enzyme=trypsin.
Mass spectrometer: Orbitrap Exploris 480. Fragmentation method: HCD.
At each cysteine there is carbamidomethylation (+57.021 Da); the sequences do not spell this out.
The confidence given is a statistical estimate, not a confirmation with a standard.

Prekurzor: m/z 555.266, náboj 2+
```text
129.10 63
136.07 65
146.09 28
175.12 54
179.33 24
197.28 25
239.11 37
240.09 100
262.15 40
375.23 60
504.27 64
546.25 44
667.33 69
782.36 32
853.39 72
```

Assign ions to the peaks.
136.07 = immonium Y; 175.12 = y1; 239.11 = b2-H2O; 240.09 = b2-NH3; 262.15 = y2; 375.23 = y3; 504.27 = y4; 546.25 = parent-H2O^2+; 667.33 = y5; 782.36 = y6; 853.39 = y7

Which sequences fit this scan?
QQADYELSR
Conf.: very strong

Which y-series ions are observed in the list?
y1, y2, y3, y4, y5, y6 and y7.